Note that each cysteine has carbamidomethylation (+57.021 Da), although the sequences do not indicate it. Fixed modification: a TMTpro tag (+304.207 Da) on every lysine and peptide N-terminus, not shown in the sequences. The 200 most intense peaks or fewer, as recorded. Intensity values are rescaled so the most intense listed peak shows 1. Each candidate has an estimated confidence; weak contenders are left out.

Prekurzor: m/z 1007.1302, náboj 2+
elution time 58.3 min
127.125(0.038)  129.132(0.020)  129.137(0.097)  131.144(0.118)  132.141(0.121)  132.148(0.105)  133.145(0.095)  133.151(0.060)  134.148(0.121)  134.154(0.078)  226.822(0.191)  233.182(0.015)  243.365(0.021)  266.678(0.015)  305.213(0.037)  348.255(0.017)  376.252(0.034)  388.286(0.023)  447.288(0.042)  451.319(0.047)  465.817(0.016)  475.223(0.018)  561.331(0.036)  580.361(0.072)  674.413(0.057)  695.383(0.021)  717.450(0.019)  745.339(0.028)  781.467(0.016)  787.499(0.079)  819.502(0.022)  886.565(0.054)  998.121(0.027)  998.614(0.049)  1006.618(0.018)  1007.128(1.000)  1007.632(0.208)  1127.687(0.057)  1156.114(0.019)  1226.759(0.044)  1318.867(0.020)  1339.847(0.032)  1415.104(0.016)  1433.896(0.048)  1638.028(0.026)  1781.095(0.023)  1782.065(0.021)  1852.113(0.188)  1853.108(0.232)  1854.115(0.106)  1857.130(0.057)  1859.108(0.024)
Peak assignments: 1007.128 [precursor 2+] | 1007.632 [precursor 2+ isotope] | 134.148 [tag reporter] | 132.141 [tag reporter] | 131.144 [tag reporter] | 132.148 [tag reporter] | 129.137 [tag reporter] | 133.145 [tag reporter] | 787.499 [b5] | 134.154 [tag reporter] | 580.361 [y2] | 133.151 [tag reporter] | 1127.687 [y4] | 674.413 [b4] | 886.565 [b6] | 998.614 [precursor-NH3 2+] | 1433.896 [b8] | 451.319 [y1] | 1226.759 [y5] | 447.288 [b2] | 127.125 [tag reporter] | 305.213 [whole tag] | 561.331 [b3] | 376.252 [b1] | 1339.847 [y6] | 998.121 [precursor-H2O 2+] | 819.502 [y9 2+] | 695.383 [y3] | 1318.867 [b7] | 129.132 [tag reporter] | 717.450 [b8 2+] | 348.255 [a1]
Candidate: AANIIVKDEK
Conf.: near certain, 99%
PTMs: only the fixed ones | Theoretical neutral mass: 2012.2452 Da | Precursor error: +0.3 ppm | Share of listed intensity explained: 73% | Observed mass: 2012.246 Da | Residues whose order the peaks leave open: none

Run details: Enzymatic digestion was performed using trypsin. The experiment used Orbitrap Fusion Lumos as its mass spectrometer.